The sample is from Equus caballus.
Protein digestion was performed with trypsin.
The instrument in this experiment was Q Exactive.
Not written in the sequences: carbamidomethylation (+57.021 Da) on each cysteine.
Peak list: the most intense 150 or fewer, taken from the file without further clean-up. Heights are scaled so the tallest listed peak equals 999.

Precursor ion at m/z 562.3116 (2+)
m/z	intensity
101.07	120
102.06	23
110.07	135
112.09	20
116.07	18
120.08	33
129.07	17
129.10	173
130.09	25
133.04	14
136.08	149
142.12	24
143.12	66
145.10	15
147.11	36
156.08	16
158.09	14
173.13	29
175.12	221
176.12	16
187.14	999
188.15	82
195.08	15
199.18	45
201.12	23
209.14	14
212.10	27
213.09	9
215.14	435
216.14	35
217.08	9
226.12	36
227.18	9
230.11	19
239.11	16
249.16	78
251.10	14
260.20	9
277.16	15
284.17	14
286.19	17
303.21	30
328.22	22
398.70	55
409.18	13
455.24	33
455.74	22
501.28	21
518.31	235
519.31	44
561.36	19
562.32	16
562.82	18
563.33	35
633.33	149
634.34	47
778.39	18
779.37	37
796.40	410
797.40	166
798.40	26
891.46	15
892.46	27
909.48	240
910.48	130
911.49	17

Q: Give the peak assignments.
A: y1 +R 175.12, y2 +K 303.21, y4 +TN 518.31, y5 +D 633.33, y6 +Y 796.40, y6++ 398.70, y7 +I 909.48, y7++ 455.24, b2 +TL 215.14, b3 +I 328.22, y1-NH3 158.09, y2-NH3 286.19, y4-NH3 501.28, y6-H2O 778.39, y6-NH3 779.37, y7-H2O 891.46, y7-NH3 892.46, a2 187.14, LI-CO internal 199.18, DT internal 217.08, LI internal 227.18, IY-CO internal 249.16, IY internal 277.16, imm R-NH3 112.09, imm Y 136.08, y1 isotope 176.12, a2 isotope 188.15, b2 isotope 216.14, y7++ isotope 455.74, y4 isotope 519.31, y5 isotope 634.34, y6 isotope 797.40, y6 2nd isotope 798.40, y7 isotope 910.48, y7 2nd isotope 911.49

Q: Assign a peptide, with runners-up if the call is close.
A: {"TLIYDTNKR": 0.99}

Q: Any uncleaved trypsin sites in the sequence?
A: The chain stayed uncut after K8, which makes 1.

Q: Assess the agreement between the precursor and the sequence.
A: The m/z calculates to 562.3089, so the error is +4.7 ppm.